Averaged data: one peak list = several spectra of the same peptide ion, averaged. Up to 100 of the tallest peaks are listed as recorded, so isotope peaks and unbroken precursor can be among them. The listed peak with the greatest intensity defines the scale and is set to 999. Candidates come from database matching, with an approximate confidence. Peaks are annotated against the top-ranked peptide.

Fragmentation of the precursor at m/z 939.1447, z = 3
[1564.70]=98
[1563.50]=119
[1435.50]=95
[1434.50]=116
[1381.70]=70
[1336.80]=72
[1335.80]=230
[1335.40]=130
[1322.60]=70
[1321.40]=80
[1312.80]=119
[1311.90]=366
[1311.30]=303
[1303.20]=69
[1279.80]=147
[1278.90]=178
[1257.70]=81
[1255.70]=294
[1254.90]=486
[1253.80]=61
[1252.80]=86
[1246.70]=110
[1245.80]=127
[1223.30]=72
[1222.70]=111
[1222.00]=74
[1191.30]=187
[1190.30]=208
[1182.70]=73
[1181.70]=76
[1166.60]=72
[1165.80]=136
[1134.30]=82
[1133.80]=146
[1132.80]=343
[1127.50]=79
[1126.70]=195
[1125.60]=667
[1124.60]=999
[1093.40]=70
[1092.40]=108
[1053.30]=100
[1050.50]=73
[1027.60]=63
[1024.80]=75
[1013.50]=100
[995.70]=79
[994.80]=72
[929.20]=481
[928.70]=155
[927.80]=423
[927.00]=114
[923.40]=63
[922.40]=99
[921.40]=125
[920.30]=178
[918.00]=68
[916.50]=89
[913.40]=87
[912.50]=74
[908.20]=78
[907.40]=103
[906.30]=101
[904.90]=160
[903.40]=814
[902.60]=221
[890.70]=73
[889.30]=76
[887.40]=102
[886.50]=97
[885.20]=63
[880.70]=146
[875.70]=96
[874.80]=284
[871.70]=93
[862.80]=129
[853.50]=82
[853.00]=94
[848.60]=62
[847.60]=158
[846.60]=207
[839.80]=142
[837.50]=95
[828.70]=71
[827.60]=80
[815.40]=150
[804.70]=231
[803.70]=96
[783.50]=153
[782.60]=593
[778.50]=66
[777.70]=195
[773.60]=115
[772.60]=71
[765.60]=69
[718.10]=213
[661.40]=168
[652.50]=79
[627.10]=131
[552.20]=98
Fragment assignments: y7 (827.60); y9 +AE (1027.60); y10 +P (1124.60); y11 +K (1252.80); y11(2+) (627.10); y12 +E (1381.70); y15(2+) +TQI (862.80); y19(2+) (1132.80); y20(2+) +D (1190.30); y21(2+) +E (1254.90); y22(2+) +I (1311.30); y23(3+) +H (920.30); b5 (552.20); b8 +C(cam)GH (906.30); b9 +W (1092.40); b11 +TQ (1321.40); b11(2+) (661.40); b12 +I (1434.50); b12(2+) (718.10); b13 +E (1563.50); b13(2+) (782.60); b14(2+) +K (846.60); b20(2+) (1165.80); b21(2+) +I (1222.00); b22(2+) +L (1278.90); b23(2+) +I (1335.40); b9+i (1093.40); y10+i (1125.60); y11+i (1253.80); b11+i (1322.60); b12+i (1435.50); b13+i (1564.70)
Interpretation: GHIEDC(cam)GHWTQIEKPAEVNQILIK, 0.99
PTMs: carbamidomethylation on C6
Monoisotopic mass: 2814.4123 Da
Intensity explained: 41%
Bond coverage: 17 of 23
From protein: Bifunctional epoxide hydrolase 2 (Ephx2, P80299)
Order not shown by the fragments: C6-H8, T10-Q11, A16-E17, V18-Q20

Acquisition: In terms of species, the sample is from Rattus norvegicus. Precursors were fragmented using CID. The fragment scans are low resolution (about ±0.5 m/z).